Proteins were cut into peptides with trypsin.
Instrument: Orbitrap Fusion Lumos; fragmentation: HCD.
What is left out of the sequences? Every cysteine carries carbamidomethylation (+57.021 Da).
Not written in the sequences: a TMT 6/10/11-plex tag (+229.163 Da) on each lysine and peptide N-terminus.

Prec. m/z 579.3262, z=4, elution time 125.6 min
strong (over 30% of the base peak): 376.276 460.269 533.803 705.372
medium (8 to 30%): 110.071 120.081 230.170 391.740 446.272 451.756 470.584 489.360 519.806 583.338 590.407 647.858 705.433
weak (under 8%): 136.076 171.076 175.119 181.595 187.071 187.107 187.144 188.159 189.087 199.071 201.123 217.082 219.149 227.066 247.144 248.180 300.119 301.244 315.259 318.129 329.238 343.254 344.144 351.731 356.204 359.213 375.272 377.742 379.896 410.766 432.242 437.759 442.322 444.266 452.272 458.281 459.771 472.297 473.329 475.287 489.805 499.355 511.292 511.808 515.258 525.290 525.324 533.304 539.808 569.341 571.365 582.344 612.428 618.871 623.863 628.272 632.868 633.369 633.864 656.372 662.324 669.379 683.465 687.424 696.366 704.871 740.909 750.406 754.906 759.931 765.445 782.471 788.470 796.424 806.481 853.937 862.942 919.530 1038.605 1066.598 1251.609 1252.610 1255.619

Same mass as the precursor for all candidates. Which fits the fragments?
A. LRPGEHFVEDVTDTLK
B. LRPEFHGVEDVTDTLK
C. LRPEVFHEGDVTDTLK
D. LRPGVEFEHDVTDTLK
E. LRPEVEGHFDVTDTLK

Option A: LRPGEHFVEDVTDTLK. Ion matches (b and y): 21 for A, 17 for B, 13 for C, 13 for D and 13 for E.

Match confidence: 99%
Annotation:
mz,ion
376.276,y1 +K
489.360,y2 +L
590.407,y3 +T
705.433,y4 +D
806.481,y5 +T
343.254,b1 +L
499.355,b2 +R
782.471,b5 +PGE
391.740,b5++
919.530,b6 +H
460.269,b6++
1066.598,b7 +F
533.803,b7++
356.204,b7+++
583.338,b8++ +V
647.858,b9++ +E
432.242,b9+++
705.372,b10++ +D
470.584,b10+++
754.906,b11++ +V
862.942,b13++ +TD
687.424,y4-H2O
788.470,y5-H2O
765.445,b5-NH3
451.756,b6-NH3++
525.290,b7-NH3++
696.366,b10-H2O++
796.424,b12-H2O++
853.937,b13-H2O++
315.259,a1
1038.605,a7
187.071,int GE
189.087,int TD-CO
199.071,int TD-H2O
201.123,int VT
217.082,int TD
219.149,int FV-CO
247.144,int FV
300.119,int TDT-H2O
318.129,int TDT
344.144,int VED
110.071,immonium H
120.081,immonium F
230.170,whole tag